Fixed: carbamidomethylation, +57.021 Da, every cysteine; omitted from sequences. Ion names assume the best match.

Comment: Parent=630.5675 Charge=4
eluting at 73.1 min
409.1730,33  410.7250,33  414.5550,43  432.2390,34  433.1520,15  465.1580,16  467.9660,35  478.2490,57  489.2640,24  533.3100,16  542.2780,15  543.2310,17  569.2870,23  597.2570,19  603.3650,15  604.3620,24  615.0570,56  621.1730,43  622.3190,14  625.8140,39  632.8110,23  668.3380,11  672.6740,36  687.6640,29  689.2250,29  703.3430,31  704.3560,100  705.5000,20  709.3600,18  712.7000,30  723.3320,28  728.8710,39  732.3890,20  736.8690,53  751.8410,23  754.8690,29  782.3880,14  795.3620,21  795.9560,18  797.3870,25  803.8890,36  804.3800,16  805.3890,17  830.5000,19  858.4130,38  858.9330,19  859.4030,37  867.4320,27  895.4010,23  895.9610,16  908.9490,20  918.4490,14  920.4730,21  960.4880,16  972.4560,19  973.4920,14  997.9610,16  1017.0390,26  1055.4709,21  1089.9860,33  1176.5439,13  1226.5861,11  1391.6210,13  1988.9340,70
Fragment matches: 432.2390 is y(3), 703.3430 is y(6), 622.3190 is y(11)(2+), 797.3870 is y(20)(3+), 732.3890 is b(6), 1176.5439 is b(9), 858.4130 is y(8)-NH3, 1226.5861 is y(11)-NH3, 625.8140 is precursor-H2O(4+)
Likeliest peptide: KLVFDEWEEVRDPATGDVAWR isolated at M+1 (0.35) or KLVFDEWEEVR[Deamidated]DPATGDVAWR (0.05) or another sequence or form (0.60)

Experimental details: Source species: Chlamydomonas reinhardtii. Recorded for this sample: material: purified mitochondria; extract: immunoprecipitation eluate. Digestion: trypsin. Analysis was carried out on Q Exactive.